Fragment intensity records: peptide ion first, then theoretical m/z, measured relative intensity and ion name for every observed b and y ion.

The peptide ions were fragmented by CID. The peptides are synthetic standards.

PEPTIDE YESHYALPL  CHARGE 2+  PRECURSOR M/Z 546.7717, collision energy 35
229.155 | 622 y2; 259.106 | 1 b4++; 293.113 | 14 b2; 340.637 | 1 b5++; 342.239 | 49 y3; 357.203 | 1 y6++;
376.156 | 1 b6++; 380.145 | 1 b3; 413.276 | 2 y4; 432.698 | 7 b7++; 465.240 | 1 y8++; 481.224 | 248 b8++;
517.204 | 9 b4; 576.339 | 5 y5; 680.267 | 11 b5; 713.398 | 2 y6; 751.305 | 64 b6; 800.430 | 24 y7;
864.389 | 999 b7; 929.473 | 1 y8; 961.441 | 4 b8

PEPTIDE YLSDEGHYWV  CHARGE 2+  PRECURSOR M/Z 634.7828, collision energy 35
277.155 | 245 b2; 304.166 | 47 y2; 331.158 | 2 y5++; 364.187 | 48 b3; 453.193 | 23 y7++; 467.229 | 52 y3;
479.214 | 64 b4; 483.204 | 12 b8++; 496.709 | 48 y8++; 553.251 | 85 y9++; 576.243 | 999 b9++; 604.288 | 36 y4;
608.256 | 71 b5; 661.309 | 97 y5; 665.278 | 4 b6; 790.352 | 104 y6; 802.337 | 57 b7; 905.379 | 90 y7;
965.400 | 107 b8; 992.411 | 864 y8; 1105.495 | 28 y9; 1151.479 | 124 b9

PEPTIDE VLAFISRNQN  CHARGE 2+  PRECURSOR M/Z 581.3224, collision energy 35
213.160 | 172 b2; 261.119 | 86 y2; 284.197 | 192 b3; 366.193 | 31 y6++; 375.162 | 175 y3; 394.245 | 17 b7++;
431.265 | 360 b4; 439.728 | 56 y7++; 451.266 | 58 b8++; 475.246 | 321 y8++; 515.296 | 999 b9++; 531.263 | 241 y4;
544.349 | 462 b5; 618.295 | 808 y5; 631.381 | 57 b6; 731.379 | 524 y6; 787.482 | 312 b7; 878.448 | 353 y7;
901.525 | 197 b8; 949.485 | 472 y8; 1029.584 | 208 b9; 1062.569 | 7 y9

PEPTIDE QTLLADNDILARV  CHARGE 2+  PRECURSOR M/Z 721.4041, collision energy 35
230.114 | 37 b2; 274.187 | 114 y2; 343.198 | 48 b3; 345.224 | 173 y3; 456.282 | 77 b4; 458.248 | 314 y8++;
458.309 | 314 y4; 493.767 | 6 y9++; 527.319 | 29 b5; 550.309 | 50 y10++; 571.393 | 88 y5; 606.851 | 121 y11++;
642.346 | 59 b6; 657.375 | 33 y12++; 662.865 | 999 b12++; 686.420 | 68 y6; 756.389 | 15 b7; 800.462 | 135 y7;
871.416 | 33 b8; 915.489 | 383 y8; 984.500 | 54 b9; 986.527 | 548 y9; 1097.584 | 110 b10; 1099.611 | 188 y10;
1168.621 | 60 b11; 1212.695 | 112 y11; 1313.742 | 8 y12; 1324.722 | 16 b12

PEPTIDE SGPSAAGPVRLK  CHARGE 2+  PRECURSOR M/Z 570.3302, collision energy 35
242.114 | 26 b3; 260.197 | 28 y2; 329.146 | 22 b4; 335.224 | 6 y6++; 370.742 | 7 y7++; 400.183 | 76 b5;
416.298 | 96 y3; 471.220 | 76 b6; 497.277 | 27 b11++; 515.366 | 11 y4; 526.814 | 150 y11++; 528.241 | 30 b7;
612.419 | 416 y5; 625.294 | 2 b8; 669.441 | 999 y6; 724.362 | 36 b9; 740.478 | 892 y7; 811.515 | 242 y8;
880.464 | 97 b10; 898.547 | 109 y9; 993.548 | 91 b11; 995.600 | 14 y10; 1052.621 | 1 y11

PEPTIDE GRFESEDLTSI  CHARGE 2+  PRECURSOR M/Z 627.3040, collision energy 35
214.130 | 14 b2; 219.134 | 366 y2; 289.140 | 5 b5++; 320.182 | 235 y3; 361.198 | 3 b3; 411.175 | 8 b7++;
433.266 | 38 y4; 467.717 | 47 b8++; 490.241 | 95 b4; 518.241 | 349 b9++; 548.293 | 123 y5; 561.757 | 752 b10++;
577.273 | 87 b5; 598.793 | 32 y10++; 677.335 | 18 y6; 706.315 | 145 b6; 764.367 | 83 y7; 821.342 | 111 b7;
893.410 | 7 y8; 934.427 | 481 b8; 1035.474 | 999 b9; 1040.478 | 25 y9; 1122.506 | 173 b10

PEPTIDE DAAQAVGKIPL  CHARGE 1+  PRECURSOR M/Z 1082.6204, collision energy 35
342.239 | 5 y3; 386.167 | 4 b4; 457.204 | 35 b5; 470.334 | 4 y4; 527.355 | 15 y5; 556.273 | 108 b6;
613.294 | 48 b7; 626.424 | 9 y6; 697.461 | 4 y7; 741.389 | 97 b8; 825.519 | 2 y8; 854.473 | 999 b9;
896.556 | 4 y9; 951.526 | 20 b10; 967.594 | 19 y10